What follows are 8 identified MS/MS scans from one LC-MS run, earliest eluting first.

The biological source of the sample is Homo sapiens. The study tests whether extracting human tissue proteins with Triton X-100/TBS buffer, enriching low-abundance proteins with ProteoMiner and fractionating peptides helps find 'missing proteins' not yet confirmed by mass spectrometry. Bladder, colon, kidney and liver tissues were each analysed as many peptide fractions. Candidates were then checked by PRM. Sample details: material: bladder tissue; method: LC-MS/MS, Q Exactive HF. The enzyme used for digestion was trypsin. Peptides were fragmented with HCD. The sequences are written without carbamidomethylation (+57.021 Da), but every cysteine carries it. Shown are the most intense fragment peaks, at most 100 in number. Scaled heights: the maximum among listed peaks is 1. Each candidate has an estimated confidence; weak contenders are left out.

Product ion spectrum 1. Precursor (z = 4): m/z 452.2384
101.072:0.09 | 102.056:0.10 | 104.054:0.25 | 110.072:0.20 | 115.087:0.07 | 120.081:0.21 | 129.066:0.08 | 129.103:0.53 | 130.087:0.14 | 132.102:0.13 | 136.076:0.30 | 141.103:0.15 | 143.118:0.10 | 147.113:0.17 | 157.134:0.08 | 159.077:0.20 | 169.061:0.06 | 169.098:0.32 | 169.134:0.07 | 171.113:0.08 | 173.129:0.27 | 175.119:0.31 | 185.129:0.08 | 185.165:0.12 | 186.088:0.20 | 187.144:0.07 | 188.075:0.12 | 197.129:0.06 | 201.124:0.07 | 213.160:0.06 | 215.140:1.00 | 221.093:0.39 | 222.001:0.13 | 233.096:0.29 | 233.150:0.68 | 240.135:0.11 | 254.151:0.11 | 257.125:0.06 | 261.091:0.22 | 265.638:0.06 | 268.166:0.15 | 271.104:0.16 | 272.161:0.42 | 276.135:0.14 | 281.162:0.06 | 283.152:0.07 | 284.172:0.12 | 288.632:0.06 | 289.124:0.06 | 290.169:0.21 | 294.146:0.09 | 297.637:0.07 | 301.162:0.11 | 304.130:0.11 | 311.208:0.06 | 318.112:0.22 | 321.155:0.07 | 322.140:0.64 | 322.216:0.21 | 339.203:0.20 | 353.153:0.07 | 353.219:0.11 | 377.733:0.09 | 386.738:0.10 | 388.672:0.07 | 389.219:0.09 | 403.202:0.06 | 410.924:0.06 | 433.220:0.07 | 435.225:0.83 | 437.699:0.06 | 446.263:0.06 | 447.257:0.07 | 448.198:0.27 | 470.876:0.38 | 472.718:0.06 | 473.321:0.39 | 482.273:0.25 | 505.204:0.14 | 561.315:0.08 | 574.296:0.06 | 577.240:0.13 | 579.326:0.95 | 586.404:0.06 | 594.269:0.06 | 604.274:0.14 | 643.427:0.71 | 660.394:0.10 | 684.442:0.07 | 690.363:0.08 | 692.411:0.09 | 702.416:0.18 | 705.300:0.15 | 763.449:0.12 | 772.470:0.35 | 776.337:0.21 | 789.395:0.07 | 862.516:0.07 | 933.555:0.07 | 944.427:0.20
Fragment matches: 147.11 y1 +K; 284.17 y2 +H; 482.27 y4 +PT; 579.33 y5 +P; 290.17 y5 2+; 692.41 y6 +L; 763.45 y7 +A; 862.52 y8 +V; 933.56 y9 +A; 301.16 b3 +RGS; 448.20 b4 +M[Oxidation]; 577.24 b5 +E; 289.12 b5 2+; 705.30 b6 +Q; 353.15 b6 2+; 776.34 b7 +A; 388.67 b7 2+; 944.43 b9 +PA; 472.72 b9 2+; 129.10 y1-H2O; 130.09 y1-NH3; 561.32 y5-H2O; 281.16 y5-H2O 2+; 283.15 b3-H2O; 240.14 int APA; 268.17 int PAV; 339.20 int APAV; 433.22 int PPTH; 101.07 imm(Q); 102.06 imm(E); 104.05 imm(M); 110.07 imm(H)
Sequence: RGSM[Oxidation]EQAPAVALPPTHK
Reliability: 99%
Elemental formula: C77H128N24O24S; Calculated mass: 1804.9254 Da; Precursor error: -0.5 ppm; Matched intensity: 30%

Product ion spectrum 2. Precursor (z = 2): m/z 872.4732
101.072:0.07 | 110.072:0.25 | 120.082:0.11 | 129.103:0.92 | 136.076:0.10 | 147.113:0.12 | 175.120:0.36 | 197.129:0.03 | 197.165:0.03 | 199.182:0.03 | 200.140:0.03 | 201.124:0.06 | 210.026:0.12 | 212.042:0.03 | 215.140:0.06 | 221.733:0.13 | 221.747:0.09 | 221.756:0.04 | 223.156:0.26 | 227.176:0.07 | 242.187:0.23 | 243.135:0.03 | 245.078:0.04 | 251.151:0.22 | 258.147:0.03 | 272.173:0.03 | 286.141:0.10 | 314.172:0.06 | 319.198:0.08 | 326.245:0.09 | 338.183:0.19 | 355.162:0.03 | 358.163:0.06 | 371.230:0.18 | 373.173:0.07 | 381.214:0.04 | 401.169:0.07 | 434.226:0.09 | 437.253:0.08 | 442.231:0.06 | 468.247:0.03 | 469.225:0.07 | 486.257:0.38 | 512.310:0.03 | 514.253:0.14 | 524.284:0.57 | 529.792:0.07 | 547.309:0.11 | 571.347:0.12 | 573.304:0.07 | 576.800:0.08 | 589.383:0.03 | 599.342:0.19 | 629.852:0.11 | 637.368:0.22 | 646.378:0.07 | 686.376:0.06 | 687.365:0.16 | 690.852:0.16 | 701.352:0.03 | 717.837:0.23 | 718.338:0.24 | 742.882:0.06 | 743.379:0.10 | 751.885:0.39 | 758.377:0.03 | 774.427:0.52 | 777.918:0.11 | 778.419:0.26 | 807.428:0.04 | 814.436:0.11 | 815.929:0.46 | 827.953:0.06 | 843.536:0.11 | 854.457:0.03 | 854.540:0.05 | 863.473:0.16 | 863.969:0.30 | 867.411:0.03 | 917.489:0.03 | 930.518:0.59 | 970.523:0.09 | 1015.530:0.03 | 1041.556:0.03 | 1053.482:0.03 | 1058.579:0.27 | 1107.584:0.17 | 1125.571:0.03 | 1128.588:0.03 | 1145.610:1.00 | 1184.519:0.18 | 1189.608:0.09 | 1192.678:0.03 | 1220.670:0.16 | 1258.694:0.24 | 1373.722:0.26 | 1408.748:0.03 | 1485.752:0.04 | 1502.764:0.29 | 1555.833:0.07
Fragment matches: 175.12 y1 +R; 338.18 y2 +Y; 437.25 y3 +V; 524.28 y4 +S; 637.37 y5 +I; 774.43 y6 +H; 930.52 y8 +GV; 1058.58 y9 +Q; 529.79 y9 2+; 1145.61 y10 +S; 573.30 y10 2+; 1258.69 y11 +I; 629.85 y11 2+; 1373.72 y12 +D; 687.37 y12 2+; 1502.76 y13 +E; 751.89 y13 2+; 815.93 y14 2+ +K; 242.19 b2 +LK; 371.23 b3 +E; 486.26 b4 +D; 599.34 b5 +I; 686.38 b6 +S; 814.44 b7 +Q; 970.52 b9 +GV; 1107.58 b10 +H; 1220.67 b11 +I; 1041.56 y9-NH3; 1128.59 y10-NH3; 742.88 y13-H2O 2+; 743.38 y13-NH3 2+; 807.43 y14-NH3 2+; 468.25 b4-H2O; 571.35 a5; 1192.68 a11; 863.47 p-H2O 2+; 863.97 p-NH3 2+; 201.12 int IS; 223.16 int HI-CO; 245.08 int ED; 251.15 int HI; 258.15 int KE; 355.16 int KED-H2O; 358.16 int EDI; 373.17 int KED; 101.07 imm(Q); 110.07 imm(H); 136.08 imm(Y)
Sequence: LKEDISQGVHISVYR
Reliability: 99%
Elemental formula: C77H126N22O24; Calculated mass: 1742.9315 Da; Precursor error: +0.2 ppm; Matched intensity: 66%

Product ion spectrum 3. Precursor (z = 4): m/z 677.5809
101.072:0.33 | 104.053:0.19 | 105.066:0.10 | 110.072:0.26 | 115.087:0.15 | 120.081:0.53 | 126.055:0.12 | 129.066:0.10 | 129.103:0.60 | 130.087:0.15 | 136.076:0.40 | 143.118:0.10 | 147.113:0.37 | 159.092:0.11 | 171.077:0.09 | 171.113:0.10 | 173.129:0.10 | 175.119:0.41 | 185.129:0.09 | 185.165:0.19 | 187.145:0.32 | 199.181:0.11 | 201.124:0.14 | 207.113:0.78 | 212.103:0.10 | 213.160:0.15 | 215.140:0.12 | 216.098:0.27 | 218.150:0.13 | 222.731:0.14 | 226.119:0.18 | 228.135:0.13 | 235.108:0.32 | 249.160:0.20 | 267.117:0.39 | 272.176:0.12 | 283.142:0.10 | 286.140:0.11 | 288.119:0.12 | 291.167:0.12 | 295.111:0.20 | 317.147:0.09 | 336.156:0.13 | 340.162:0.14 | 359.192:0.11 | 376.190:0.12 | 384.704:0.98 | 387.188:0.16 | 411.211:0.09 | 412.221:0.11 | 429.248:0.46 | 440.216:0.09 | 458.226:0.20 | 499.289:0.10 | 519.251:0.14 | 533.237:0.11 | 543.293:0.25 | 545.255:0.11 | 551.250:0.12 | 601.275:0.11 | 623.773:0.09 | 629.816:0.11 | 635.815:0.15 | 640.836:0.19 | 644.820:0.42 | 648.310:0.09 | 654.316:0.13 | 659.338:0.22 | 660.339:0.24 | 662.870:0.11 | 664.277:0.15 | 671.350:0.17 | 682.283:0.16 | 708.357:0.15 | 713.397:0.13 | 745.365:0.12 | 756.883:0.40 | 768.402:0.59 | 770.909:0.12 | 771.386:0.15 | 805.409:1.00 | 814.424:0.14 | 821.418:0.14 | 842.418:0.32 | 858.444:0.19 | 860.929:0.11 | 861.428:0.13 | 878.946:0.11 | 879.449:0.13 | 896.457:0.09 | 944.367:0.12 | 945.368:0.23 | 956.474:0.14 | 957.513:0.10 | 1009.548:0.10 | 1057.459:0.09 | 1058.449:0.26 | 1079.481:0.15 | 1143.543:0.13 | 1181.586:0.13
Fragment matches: 147.11 y1 +K; 218.15 y2 +A; 429.25 y4 +PN; 543.29 y5 +N; 671.35 y6 +Q; 768.40 y7 +P; 384.70 y7 2+; 896.46 y9 +GA; 1009.55 y10 +L; 1181.59 y12 +GD; 708.36 y14 2+ +PH; 756.88 y15 2+ +P; 805.41 y16 2+ +P; 956.47 y19 2+ +SSQ; 235.11 b2 +SF; 336.16 b3 +T; 551.25 b5 +SQ; 682.28 b6 +M; 129.10 y1-H2O; 130.09 y1-NH3; 201.12 y2-NH3; 412.22 y4-NH3; 654.32 y6-NH3; 376.19 y7-NH3 2+; 860.93 y17-NH3 2+; 533.24 b5-H2O; 664.28 b6-H2O; 1079.48 b10-H2O; 207.11 a2; 129.07 int GA; 143.12 int LG-CO; 171.11 int LG; 212.10 int NP; 216.10 int SQ; 226.12 int QP; 283.14 int PNA; 286.14 int GDL; 317.15 int TSQ; 340.16 int PQN; 601.28 int PPPHGD; 101.07 imm(Q); 104.05 imm(M); 110.07 imm(H); 120.08 imm(F); 861.43 y17-NH3 2+ isotope
Sequence: SFTSQMLSSQPPPHGDLGAPQNPNAK as its M+1 isotope
Reliability: 90%
Elemental formula: C116H180N34O39S; Calculated mass: 2705.2868 Da; Matched intensity: 55%

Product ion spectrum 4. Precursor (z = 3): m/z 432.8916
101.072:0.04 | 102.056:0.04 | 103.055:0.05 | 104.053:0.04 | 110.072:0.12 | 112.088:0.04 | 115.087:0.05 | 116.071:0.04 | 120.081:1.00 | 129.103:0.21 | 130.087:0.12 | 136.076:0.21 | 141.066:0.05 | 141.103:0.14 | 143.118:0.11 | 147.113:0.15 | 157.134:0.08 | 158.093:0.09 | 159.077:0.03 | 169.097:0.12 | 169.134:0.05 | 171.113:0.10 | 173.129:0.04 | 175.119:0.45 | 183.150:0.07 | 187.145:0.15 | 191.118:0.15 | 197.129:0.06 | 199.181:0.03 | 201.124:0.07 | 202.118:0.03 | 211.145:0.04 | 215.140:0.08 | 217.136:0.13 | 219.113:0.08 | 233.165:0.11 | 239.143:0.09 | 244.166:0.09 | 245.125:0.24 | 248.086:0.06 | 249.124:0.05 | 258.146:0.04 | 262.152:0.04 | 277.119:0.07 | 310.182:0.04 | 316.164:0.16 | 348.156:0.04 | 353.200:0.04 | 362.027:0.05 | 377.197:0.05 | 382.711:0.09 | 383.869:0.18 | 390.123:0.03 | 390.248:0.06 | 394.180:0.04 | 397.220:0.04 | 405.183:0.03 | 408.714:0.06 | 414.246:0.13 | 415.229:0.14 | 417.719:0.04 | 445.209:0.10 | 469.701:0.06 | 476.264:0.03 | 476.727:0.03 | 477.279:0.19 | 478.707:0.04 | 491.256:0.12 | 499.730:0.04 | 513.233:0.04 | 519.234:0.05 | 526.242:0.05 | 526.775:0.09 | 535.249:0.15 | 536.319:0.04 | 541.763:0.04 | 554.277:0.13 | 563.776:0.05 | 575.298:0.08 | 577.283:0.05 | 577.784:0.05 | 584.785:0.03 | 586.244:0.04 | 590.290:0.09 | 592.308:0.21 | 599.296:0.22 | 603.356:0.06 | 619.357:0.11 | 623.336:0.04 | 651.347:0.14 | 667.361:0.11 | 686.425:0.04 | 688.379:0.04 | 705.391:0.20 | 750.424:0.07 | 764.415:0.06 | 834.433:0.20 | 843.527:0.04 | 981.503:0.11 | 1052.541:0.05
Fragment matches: 175.12 y1 +R; 390.25 y3 +SK; 477.28 y4 +S; 239.14 y4 2+; 592.31 y5 +D; 705.39 y6 +L; 353.20 y6 2+; 834.43 y7 +E; 417.72 y7 2+; 981.50 y8 +F; 491.26 y8 2+; 1052.54 y9 +A; 526.78 y9 2+; 575.30 y10 2+ +P; 383.87 y10 3+; 316.16 b3 +FPA; 158.09 y1-NH3; 408.71 y7-H2O 2+; 217.14 a2; 348.16 int AFE; 445.21 int PAFE; 102.06 imm(E); 112.09 imm(R-NH3); 120.08 imm(F)
Sequence: FPAFELDSSKR
Reliability: 99%
Elemental formula: C59H89N15O18; Calculated mass: 1295.6510 Da; Precursor error: +1.5 ppm; Matched intensity: 39%

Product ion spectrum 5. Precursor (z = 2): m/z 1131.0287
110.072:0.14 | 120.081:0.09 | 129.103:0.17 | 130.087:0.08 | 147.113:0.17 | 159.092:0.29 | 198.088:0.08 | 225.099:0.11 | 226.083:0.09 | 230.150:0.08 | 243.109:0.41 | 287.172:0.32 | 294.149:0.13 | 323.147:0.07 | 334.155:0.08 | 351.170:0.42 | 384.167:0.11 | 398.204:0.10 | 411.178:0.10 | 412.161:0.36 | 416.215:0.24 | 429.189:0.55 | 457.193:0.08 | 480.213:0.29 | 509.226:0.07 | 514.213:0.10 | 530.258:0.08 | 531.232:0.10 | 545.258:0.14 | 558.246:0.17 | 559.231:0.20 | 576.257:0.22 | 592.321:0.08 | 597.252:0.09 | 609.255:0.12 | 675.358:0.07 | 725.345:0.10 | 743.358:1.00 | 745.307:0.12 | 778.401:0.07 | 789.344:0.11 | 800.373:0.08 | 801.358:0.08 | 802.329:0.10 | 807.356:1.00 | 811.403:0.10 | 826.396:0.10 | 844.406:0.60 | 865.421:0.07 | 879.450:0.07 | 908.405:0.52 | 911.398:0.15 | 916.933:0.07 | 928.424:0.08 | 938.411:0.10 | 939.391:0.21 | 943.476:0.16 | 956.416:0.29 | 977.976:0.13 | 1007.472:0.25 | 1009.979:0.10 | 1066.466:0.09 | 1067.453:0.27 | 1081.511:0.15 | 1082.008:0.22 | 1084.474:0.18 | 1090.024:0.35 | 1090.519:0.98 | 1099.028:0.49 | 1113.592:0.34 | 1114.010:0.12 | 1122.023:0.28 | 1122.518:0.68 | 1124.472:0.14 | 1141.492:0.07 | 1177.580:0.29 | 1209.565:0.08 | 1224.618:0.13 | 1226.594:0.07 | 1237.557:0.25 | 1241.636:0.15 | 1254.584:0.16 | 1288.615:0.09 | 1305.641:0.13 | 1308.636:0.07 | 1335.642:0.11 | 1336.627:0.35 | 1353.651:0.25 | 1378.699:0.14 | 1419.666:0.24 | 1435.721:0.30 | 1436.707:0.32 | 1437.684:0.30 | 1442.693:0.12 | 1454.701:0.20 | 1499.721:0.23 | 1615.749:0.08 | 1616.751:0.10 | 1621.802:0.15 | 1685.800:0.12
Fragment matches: 147.11 y1 +K; 294.15 y2 +M[Oxidation]; 351.17 y3 +G; 480.21 y4 +E; 609.26 y5 +E; 807.36 y7 +PT; 908.41 y8 +T; 1007.47 y9 +V; 1177.58 y11 +GL; 1305.64 y12 +Q; 1442.69 y13 +H; 1499.72 y14 +G; 1685.80 y15 +W; 916.93 y16 2+ +F; 1009.98 y17 2+ +W; 243.11 b2 +QN; 429.19 b3 +W; 576.26 b4 +F; 956.42 b7 +WGH; 1084.47 b8 +Q; 1141.49 b9 +G; 1254.58 b10 +L; 1353.65 b11 +V; 1454.70 b12 +T; 129.10 y1-H2O; 130.09 y1-NH3; 230.15 y2-CH4SO; 287.17 y3-CH4SO; 416.22 y4-CH4SO; 545.26 y5-CH4SO; 743.36 y7-CH4SO; 789.34 y7-H2O; 844.41 y8-CH4SO; 943.48 y9-CH4SO; 1241.64 y12-CH4SO; 1288.62 y12-NH3; 1378.70 y13-CH4SO; 1435.72 y14-CH4SO; 1621.80 y15-CH4SO; 977.98 y17-CH4SO 2+; 225.10 b2-H2O; 226.08 b2-NH3; 411.18 b3-H2O; 412.16 b3-NH3; 558.25 b4-H2O; 559.23 b4-NH3; 745.31 b5-NH3; 802.33 b6-NH3; 938.41 b7-H2O; 939.39 b7-NH3; 1066.47 b8-H2O; 1067.45 b8-NH3; 1124.47 b9-NH3; 1237.56 b10-NH3; 1335.64 b11-H2O; 1336.63 b11-NH3; 1437.68 b12-NH3; 928.42 a7; 1226.59 a10; 1099.03 p-CH4SO 2+; 1122.02 p-H2O 2+; 1122.52 p-NH3 2+; 323.15 int GHQ; 334.16 int WF; 457.19 int PTEE; 509.23 int WGHQ; 514.21 int PTEEG; 110.07 imm(H); 120.08 imm(F); 159.09 imm(W)
Sequence: QNWFWGHQGLVTPTEEGM[Oxidation]K
Reliability: 99%
Elemental formula: C102H145N27O30S; Calculated mass: 2260.0371 Da; Precursor error: +2.5 ppm; Matched intensity: 77%

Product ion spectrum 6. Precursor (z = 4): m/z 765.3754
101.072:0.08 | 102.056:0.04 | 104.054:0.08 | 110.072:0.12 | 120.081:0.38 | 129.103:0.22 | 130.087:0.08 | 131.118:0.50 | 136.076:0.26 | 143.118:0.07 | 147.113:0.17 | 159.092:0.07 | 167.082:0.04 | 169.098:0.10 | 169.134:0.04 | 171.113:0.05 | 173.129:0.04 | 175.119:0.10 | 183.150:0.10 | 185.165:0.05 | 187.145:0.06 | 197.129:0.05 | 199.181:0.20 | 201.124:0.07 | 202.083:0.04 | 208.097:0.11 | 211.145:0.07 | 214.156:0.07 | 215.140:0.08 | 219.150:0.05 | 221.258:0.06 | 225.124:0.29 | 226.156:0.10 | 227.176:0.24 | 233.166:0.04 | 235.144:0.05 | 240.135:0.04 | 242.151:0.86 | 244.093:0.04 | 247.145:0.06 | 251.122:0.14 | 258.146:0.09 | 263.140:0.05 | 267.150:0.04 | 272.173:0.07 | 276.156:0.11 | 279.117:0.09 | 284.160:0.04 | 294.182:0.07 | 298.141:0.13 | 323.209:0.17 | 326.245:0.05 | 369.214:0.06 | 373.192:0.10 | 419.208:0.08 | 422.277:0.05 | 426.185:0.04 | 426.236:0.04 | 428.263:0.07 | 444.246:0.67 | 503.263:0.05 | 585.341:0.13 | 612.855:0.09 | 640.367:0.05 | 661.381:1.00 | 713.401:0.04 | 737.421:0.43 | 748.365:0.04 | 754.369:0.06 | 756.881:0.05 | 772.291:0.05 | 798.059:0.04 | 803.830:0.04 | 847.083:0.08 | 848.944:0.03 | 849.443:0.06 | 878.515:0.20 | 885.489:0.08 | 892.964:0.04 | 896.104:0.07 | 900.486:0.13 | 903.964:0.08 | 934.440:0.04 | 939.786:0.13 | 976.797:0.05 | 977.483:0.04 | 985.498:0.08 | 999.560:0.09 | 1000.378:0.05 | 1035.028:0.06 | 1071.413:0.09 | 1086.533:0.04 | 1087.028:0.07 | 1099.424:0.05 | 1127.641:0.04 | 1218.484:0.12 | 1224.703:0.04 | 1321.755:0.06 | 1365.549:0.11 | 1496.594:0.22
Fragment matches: 147.11 y1 +K; 276.16 y2 +E; 444.25 y4 +PA; 640.37 y6 +PV; 737.42 y7 +P; 369.21 y7 2+; 900.49 y8 +Y; 999.56 y9 +V; 1127.64 y10 +K; 1224.70 y11 +P; 612.86 y11 2+; 1321.76 y12 +P; 661.38 y12 2+; 798.06 y21 3+; 847.08 y22 3+ +F; 896.10 y23 3+ +F; 939.79 y24 3+ +M; 242.15 b2 +LQ; 373.19 b3 +M; 129.10 y1-H2O; 130.09 y1-NH3; 258.15 y2-H2O; 426.24 y4-H2O; 225.12 b2-NH3; 214.16 a2; 169.10 int PA; 169.13 int PV-CO; 197.13 int PV; 226.16 int PK; 235.14 int VY-CO; 244.09 int DQ; 251.12 int MF-CO; 263.14 int VY; 279.12 int MF; 294.18 int PPV; 298.14 int PAE; 323.21 int PPK; 422.28 int PPKV; 426.19 int MFF; 585.34 int PPKVY; 101.07 imm(Q); 102.06 imm(E); 104.05 imm(M); 110.07 imm(H); 120.08 imm(F); 136.08 imm(Y)
Sequence: LQMFFANNHDQEFDPPKVYPPVPAEK
Reliability: 99%
Elemental formula: C142H204N34O40S; Calculated mass: 3057.4695 Da; Precursor error: +1.0 ppm; Matched intensity: 63%

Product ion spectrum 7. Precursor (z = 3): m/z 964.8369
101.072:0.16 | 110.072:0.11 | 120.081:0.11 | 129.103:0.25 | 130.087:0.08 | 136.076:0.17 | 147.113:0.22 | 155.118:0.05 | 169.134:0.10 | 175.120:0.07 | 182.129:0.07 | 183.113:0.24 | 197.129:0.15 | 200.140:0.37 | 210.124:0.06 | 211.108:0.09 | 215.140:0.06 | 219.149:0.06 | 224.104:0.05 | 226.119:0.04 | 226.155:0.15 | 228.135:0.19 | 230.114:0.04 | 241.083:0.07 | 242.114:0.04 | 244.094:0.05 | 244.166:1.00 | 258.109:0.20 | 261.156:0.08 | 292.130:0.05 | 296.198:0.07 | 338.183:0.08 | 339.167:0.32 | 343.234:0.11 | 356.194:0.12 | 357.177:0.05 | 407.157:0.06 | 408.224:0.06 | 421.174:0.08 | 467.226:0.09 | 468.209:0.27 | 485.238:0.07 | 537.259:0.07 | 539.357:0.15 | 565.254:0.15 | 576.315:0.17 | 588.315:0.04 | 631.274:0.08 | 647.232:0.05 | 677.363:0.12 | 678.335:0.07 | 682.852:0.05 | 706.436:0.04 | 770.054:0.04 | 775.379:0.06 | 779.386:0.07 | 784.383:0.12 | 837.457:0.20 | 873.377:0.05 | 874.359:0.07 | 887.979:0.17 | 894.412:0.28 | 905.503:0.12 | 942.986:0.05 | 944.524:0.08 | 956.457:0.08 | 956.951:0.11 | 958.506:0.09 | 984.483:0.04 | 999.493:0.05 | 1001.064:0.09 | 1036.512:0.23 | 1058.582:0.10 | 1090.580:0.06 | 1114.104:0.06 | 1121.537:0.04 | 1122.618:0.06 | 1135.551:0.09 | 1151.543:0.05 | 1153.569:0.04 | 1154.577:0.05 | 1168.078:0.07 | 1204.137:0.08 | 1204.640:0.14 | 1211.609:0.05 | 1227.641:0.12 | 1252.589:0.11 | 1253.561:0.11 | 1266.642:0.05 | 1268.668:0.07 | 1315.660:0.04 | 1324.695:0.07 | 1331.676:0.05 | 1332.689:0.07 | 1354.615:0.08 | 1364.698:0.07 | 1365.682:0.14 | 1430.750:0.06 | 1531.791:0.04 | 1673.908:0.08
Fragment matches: 147.11 y1 +K; 244.17 y2 +P; 343.23 y3 +V; 539.36 y5 +PV; 1090.58 y10; 1227.64 y11 +H; 1364.70 y12 +H; 682.85 y12 2+; 1673.91 y15 +PVL; 837.46 y15 2+; 887.98 y16 2+ +T; 944.52 y17 2+ +L; 1001.06 y18 2+ +L; 1058.58 y19 2+ +D; 1122.62 y20 2+ +Q; 1204.14 y21 2+ +Y; 1268.67 y22 2+ +E; 1332.69 y23 2+ +Q; 228.14 b2 +QV; 356.19 b3 +Q; 485.24 b4 +E; 1315.66 b11; 129.10 y1-H2O; 130.09 y1-NH3; 226.16 y2-H2O; 1114.10 y20-NH3 2+; 210.12 b2-H2O; 211.11 b2-NH3; 338.18 b3-H2O; 339.17 b3-NH3; 467.23 b4-H2O; 468.21 b4-NH3; 631.27 b5-NH3; 873.38 b7-H2O; 874.36 b7-NH3; 942.99 b16-H2O 2+; 1168.08 b20-H2O 2+; 101.07 a1; 200.14 a2; 958.51 p-H2O 3+; 169.13 int PV-CO; 197.13 int PV; 215.14 int LT; 230.11 int QE-CO; 244.09 int QD; 258.11 int QE; 292.13 int YQ; 296.20 int PVV; 357.18 int VQE; 407.16 int YQD; 421.17 int QEY; 110.07 imm(H); 136.08 imm(Y); 1204.64 y21 2+ isotope
Sequence: QVQEYQDLLTPVLHHTTEGYPVVPK as its M+1 isotope
Reliability: 90%
Elemental formula: C132H203N33O40; Calculated mass: 2890.4865 Da; Matched intensity: 64%

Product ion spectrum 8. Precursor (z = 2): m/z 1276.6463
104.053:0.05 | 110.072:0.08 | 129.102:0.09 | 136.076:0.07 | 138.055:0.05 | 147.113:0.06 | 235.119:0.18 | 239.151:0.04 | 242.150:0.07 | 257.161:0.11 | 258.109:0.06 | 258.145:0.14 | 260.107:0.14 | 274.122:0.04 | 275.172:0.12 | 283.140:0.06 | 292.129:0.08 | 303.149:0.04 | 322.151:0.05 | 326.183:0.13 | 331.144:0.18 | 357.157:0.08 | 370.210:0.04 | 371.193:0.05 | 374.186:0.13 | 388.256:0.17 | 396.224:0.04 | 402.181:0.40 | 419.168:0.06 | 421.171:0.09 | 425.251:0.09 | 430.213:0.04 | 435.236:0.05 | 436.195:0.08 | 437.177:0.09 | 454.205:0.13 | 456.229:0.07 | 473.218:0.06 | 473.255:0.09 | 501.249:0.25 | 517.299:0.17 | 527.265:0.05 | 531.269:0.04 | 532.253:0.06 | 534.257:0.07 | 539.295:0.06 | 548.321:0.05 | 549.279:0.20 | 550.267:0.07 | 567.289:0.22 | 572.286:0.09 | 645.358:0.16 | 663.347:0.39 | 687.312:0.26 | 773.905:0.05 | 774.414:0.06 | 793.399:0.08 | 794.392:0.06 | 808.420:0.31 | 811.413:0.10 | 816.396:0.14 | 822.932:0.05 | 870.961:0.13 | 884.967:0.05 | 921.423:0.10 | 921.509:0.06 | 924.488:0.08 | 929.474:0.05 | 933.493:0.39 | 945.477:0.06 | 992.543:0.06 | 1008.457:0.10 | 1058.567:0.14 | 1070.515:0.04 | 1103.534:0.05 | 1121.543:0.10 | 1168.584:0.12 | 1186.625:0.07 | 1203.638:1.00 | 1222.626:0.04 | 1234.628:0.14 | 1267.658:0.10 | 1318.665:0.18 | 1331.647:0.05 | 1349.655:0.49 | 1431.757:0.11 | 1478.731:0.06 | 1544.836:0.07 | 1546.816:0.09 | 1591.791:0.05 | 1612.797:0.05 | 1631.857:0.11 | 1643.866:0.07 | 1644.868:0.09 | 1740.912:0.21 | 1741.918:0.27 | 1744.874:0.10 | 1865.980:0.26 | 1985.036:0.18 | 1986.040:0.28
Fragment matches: 147.11 y1 +K; 275.17 y2 +Q; 388.26 y3 +L; 517.30 y4 +E; 645.36 y5 +Q; 808.42 y6 +Y; 921.51 y7 +I; 992.54 y8 +A; 1203.64 y10 +PN; 1318.67 y11 +D; 1431.76 y12 +L; 1544.84 y13 +L; 1631.86 y14 +S; 884.97 y15 2+ +H; 1865.98 y16 +P; 933.49 y16 2+; 260.11 b3 +AGM; 331.14 b4 +A; 402.18 b5 +A; 501.25 b6 +V; 572.29 b7 +A; 687.31 b8 +D; 921.42 b10 +PH; 1008.46 b11 +S; 1121.54 b12 +L; 1234.63 b13 +L; 1349.66 b14 +D; 816.40 b17 2+ +PNA; 1744.87 b18 +I; 129.10 y1-H2O; 257.16 y2-H2O; 258.15 y2-NH3; 924.49 y16-H2O 2+; 1103.53 b12-H2O; 1331.65 b14-H2O; 303.15 a4; 374.19 a5; 473.26 a6; 235.12 int PH; 242.15 int LQ; 258.11 int QE; 274.12 int MAA; 283.14 int PNA; 292.13 int YQ; 322.15 int PHS; 371.19 int QEL; 396.22 int PNAI; 421.17 int YQE; 435.24 int PHSL; 437.18 int DPHS; 534.26 int IYQE; 548.32 int PHSLL; 663.35 int PHSLLD; 104.05 imm(M); 110.07 imm(H); 136.08 imm(Y)
Sequence: AGMAAVADPHSLLDPNAIYQELQK
Reliability: 99%
Elemental formula: C112H178N30O36S; Calculated mass: 2551.2741 Da; Precursor error: +1.6 ppm; Matched intensity: 67%